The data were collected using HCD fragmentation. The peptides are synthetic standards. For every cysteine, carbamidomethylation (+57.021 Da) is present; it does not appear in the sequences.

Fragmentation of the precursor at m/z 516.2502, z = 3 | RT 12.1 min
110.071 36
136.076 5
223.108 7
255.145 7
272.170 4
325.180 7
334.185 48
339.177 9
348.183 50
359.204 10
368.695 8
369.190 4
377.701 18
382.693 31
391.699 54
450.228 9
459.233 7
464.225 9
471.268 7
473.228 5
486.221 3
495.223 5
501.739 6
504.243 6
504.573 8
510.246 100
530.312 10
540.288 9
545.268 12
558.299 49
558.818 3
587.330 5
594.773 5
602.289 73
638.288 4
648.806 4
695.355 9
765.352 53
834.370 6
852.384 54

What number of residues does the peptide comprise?
15 amino acid residues.

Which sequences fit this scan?
RLSGGSHSYGGESPR (firm, 99%)

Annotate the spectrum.
510.246 is precursor-H2O^3+, 602.289 is y6, 391.699 is b8^2+, 852.384 is y8, 765.352 is y7, 348.183 is b7^2+, 558.299 is b6, 110.071 is imm H, 382.693 is b8-H2O^2+, 545.268 is y5, 359.204 is y3, 339.177 is b7-H2O^2+, 695.355 is b7, 464.225 is b9-H2O^2+, 540.288 is b6-H2O, 255.145 is y2-NH3, 471.268 is b5, 501.739 is b10^2+, 834.370 is y8-H2O, 495.223 is y9^2+, 594.773 is b12^2+, 473.228 is b9^2+, 136.076 is imm Y, 272.170 is y2, 638.288 is b13^2+, 486.221 is y9-H2O^2+

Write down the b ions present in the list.
b5, b6, b7, b8, b9, b10, b12 and b13.

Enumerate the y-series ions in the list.
y2, y3, y5, y6, y7, y8 and y9.

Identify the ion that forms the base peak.
The signal at m/z 510.246 corresponds to precursor-H2O^3+, namely the whole peptide after loss of water.